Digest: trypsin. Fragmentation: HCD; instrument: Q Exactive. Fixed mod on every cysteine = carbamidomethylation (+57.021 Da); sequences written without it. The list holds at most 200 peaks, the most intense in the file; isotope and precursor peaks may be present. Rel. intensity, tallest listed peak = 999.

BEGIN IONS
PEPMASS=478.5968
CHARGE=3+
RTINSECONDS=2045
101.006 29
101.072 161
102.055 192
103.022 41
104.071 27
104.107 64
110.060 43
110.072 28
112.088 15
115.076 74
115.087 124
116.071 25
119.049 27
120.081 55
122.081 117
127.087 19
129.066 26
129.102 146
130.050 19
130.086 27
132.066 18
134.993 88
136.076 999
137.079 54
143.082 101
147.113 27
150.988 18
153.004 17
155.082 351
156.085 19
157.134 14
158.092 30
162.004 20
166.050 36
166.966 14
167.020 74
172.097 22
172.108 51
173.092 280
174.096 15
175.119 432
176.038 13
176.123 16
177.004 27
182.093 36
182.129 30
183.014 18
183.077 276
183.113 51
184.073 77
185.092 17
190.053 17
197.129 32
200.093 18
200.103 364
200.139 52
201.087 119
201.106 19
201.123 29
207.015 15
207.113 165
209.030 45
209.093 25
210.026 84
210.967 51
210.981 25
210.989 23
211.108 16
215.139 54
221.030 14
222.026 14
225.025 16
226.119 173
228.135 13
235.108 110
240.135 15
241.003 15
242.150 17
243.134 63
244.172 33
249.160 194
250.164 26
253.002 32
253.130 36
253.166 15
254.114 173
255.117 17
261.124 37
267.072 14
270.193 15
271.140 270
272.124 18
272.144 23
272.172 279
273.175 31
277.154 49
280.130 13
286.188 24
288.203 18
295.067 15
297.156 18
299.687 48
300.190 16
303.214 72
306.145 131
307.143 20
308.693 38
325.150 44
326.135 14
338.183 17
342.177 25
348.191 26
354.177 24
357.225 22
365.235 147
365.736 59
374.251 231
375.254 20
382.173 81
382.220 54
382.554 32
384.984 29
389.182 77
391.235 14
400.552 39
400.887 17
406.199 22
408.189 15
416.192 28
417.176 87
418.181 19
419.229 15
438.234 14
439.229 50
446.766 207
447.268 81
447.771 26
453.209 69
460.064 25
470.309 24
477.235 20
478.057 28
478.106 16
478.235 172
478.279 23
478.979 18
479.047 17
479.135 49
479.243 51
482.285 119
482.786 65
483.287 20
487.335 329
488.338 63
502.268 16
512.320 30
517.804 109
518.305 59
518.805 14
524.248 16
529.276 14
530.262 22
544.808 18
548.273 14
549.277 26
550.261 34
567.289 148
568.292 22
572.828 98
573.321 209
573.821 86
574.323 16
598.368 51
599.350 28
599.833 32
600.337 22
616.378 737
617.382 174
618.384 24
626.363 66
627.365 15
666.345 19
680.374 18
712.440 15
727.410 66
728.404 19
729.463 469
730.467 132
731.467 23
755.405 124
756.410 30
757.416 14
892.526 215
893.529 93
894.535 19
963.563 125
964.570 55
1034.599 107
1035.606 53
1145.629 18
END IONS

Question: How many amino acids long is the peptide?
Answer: 13 residues long.

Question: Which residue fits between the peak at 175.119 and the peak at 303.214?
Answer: The observed gap, 128.095, agrees with the residue mass of lysine (K), 128.095.

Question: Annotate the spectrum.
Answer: Q immonium (101.072) | a1 (102.055) | R-NH3 immonium (112.088) | int(AA-CO) (115.087) | Y immonium (136.076) | Y immonium M+1 (137.079) | int(AA) (143.082) | y1-NH3 (158.092) | int(AQ-CO) (172.108) | a2 (173.092) | a2 M+1 (174.096) | y1 (175.119) | y1 M+1 (176.123) | b2-H2O (183.077) | int(AQ) (200.103) | int(AK) (200.139) | b2 (201.087) | int(AQ) M+1 (201.106) | int(AY-CO) (207.113) | int(IE-CO) (215.139) | int(AY) (235.108) | int(IE) (243.134) | y4 2+ (244.172) | int(YI-CO) (249.160) | int(YI-CO) M+1 (250.164) | b3-H2O (254.114) | b3-H2O M+1 (255.117) | int(AAQ) (271.140) | b3 (272.124) | int(AAQ) M+1 (272.144) | int(YI) (277.154) | y2-NH3 (286.188) | y5-H2O 2+ (299.687) | y5-H2O 2+ M+1 (300.190) | y2 (303.214) | int(AAY) (306.145) | y5 2+ (308.693) | int(AAQA) (342.177) | int(AYI) (348.191) | y3-NH3 (357.225) | y6 2+ (365.235) | y6 2+ M+1 (365.736) | y3 (374.251) | y3 M+1 (375.254) | b4-H2O (382.173) | int(YIE) (406.199) | int(AAYI) (419.229) | y7 2+ (446.766) | y7 2+ M+1 (447.268) | y7 2+ M+2 (447.771) | b5-H2O (453.209) | y4-NH3 (470.309) | int(AYIE) (477.235) | y8 2+ (482.285) | y8 2+ M+1 (482.786) | y8 2+ M+2 (483.287) | y4 (487.335) | y4 M+1 (488.338) | y9 2+ (517.804) | y9 2+ M+1 (518.305) | y9 2+ M+2 (518.805) | b6-H2O (524.248) | y10-H2O 2+ (572.828) | y10-NH3 2+ (573.321) | y10-NH3 2+ M+1 (573.821) | y10-NH3 2+ M+2 (574.323) | y5-H2O (598.368) | y5-NH3 (599.350) | y5 (616.378) | y5 M+1 (617.382) | y5 M+2 (618.384) | y6-NH3 (712.440) | y6 (729.463) | y6 M+1 (730.467) | y6 M+2 (731.467) | y7 (892.526) | y7 M+1 (893.529) | y7 M+2 (894.535) | y8 (963.563) | y8 M+1 (964.570) | y9 (1034.599) | y9 M+1 (1035.606) | y10-NH3 (1145.629)

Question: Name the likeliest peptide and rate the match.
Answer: EAAQAAYIELAKR, probability 0.99